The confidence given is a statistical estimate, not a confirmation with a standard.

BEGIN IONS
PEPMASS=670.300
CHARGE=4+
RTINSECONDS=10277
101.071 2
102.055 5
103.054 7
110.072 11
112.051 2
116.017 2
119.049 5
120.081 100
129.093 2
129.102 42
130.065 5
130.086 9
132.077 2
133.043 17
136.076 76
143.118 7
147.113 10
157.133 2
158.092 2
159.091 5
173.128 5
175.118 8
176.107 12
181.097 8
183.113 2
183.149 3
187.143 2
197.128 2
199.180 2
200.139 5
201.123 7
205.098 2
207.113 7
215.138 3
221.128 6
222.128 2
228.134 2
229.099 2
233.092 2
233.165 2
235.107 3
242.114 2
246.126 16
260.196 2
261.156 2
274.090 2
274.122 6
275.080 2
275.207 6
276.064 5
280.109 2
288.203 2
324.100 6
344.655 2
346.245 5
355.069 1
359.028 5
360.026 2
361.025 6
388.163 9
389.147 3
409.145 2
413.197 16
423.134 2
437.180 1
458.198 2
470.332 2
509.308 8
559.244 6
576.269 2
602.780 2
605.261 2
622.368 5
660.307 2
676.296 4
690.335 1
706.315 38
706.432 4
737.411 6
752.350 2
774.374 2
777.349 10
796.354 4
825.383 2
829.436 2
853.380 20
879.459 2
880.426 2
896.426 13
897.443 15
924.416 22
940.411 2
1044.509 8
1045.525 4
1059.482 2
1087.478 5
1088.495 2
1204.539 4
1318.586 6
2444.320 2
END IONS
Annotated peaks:
Imm-F	120.081
Imm-Y	136.076
y1-H2O+	129.102
b6+	706.315
b8+	924.416
b7+	853.380
Imm-C(cam)	133.043
internal C(cam)L-CO	246.126
y7+	897.443
a8+	896.426
y1+	147.113
internal C(cam)LN	388.163
y1-NH3+	130.086
y4+	509.308
y8+	1044.509
internal AY-CO	207.113
a2+	221.128
internal YC(cam)	324.100
y10+	1318.586
internal C(cam)L	274.122
y2+	275.207
y6+	737.411
b9+	1087.478
internal AK	200.139
internal C(cam)D	276.064
y3+	346.245
y12++	796.354
y9+	1204.539
internal C(cam)DL	389.147
internal AY	235.107
internal NC(cam)	275.080
internal LN	228.134
a9+	1059.482
a7+	825.383
y9++	602.780
internal ARDD	458.198
y7-NH3+	880.426
b6-H2O++	344.655
internal FC(cam)D	423.134
internal YC(cam)L	437.180
Top candidate: FTARDDFAYC(cam)LNC(cam)FC(cam)DLYAKK
Assignment confidence: 99%
Could also be: nothing close
Mods: carbamidomethylation on C10, carbamidomethylation on C13 and carbamidomethylation on C15; Monoisotopic mass: 2677.1764 Da; Share of listed intensity explained: 69%; Precursor neutral mass: 2677.171 Da; Order taken from the database: F1-D6, C10-L11, D16-L17

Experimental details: Source species: Homo sapiens. Sample details: material: fibroblast cells; treatment: interleukin 1-beta; extract: nuclear protein fraction; method: data-dependent LC-MS/MS, Q Exactive, label-free. Digestion was done with trypsin. How were the ions fragmented? By HCD.